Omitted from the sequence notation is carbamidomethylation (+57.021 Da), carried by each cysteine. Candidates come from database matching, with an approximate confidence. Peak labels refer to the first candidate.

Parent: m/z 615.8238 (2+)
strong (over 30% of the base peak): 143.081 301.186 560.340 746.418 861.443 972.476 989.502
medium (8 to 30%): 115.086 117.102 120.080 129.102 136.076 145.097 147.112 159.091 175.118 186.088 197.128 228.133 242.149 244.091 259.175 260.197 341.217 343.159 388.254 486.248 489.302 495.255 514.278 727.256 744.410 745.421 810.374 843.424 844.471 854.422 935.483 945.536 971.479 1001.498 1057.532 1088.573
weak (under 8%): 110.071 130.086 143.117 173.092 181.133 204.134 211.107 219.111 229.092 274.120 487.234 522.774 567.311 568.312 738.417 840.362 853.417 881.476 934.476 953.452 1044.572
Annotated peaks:
147.11 y1 +K
260.20 y2 +I
388.25 y3 +Q
489.30 y4 +T
560.34 y5 +A
746.42 y6 +W
861.44 y7 +D
989.50 y8 +Q
495.26 y8++
1088.57 y9 +V
143.08 b2 +AA
242.15 b3 +V
129.10 y1-H2O
130.09 y1-NH3
972.48 y8-NH3
486.25 y8-H2O++
953.45 b9-H2O
115.09 a2
145.10 AT-CO internal
173.09 AT internal
228.13 VQ internal
244.09 QD internal
343.16 VQD internal
159.09 W immonium
Sequence: AAVQDWATQIK (confidence 99%)
Modifications: none
Chemical formula: C55H87N15O17
Precursor error: -6.0 ppm
Share of listed intensity explained: 60%
Protein: Ras-related protein Rab-3D (RAB3D, O95716)
Residues: 111-121
Termini: one end was not made by the enzyme
Residues the ladder does not order: none

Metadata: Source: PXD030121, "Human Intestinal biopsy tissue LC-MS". The sample analysed here came from Homo sapiens. Proteomic analysis of colon biopsy tissue from ulcerative colitis patients, comparing responders and non-responders to infliximab, and severe versus mild disease without infliximab history. The aim is to identify candidate drug targets and predictors of non-response to infliximab. Experimental condition: material: colon biopsy tissue; clinical group: severe ulcerative colitis; treatment: none (no infliximab history). Proteins were cut into peptides with trypsin. The spectra come from Orbitrap Exploris 480, and fragmentation was by HCD.